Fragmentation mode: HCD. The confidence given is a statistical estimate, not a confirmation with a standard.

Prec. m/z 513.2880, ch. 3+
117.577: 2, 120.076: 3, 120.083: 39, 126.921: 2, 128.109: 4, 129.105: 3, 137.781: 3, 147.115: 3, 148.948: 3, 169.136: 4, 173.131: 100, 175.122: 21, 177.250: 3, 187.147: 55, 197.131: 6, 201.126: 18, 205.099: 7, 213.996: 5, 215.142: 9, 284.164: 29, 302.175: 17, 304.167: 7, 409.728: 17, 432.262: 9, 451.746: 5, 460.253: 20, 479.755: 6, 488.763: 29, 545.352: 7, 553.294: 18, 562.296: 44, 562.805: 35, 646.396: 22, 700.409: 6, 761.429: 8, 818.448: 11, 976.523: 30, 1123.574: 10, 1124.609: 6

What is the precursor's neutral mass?
Evaluating 3 × (m/z − 1.00728) gives 1536.842 Da.

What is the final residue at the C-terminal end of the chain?
Threonine [T].

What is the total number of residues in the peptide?
15 residues long.

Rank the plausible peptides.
{"SLTIFGTGDTLKAIT": "firm, 99%"}

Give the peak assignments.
{"a2": 173.131, "y11²⁺": 562.296, "imm(F)": 120.083, "y10": 976.523, "b3-H2O": 284.164, "y10²⁺": 488.763, "y6": 646.396, "y9²⁺": 460.253, "y11-H2O²⁺": 553.294, "b3": 302.175, "y8²⁺": 409.728, "y8": 818.448, "y11": 1123.574, "y2-H2O": 215.142, "y7": 761.429, "y5": 545.352, "y10-H2O²⁺": 479.755, "y9-NH3²⁺": 451.746}

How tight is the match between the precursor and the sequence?
Computed m/z 513.2873, giving +1.5 ppm error.

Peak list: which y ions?
y5, y6, y7, y8, y9, y10 and y11.

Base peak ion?
Peak m/z 173.131 -> a2: the first 2 residues (SL), charge 1+, minus CO.

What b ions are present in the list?
b3.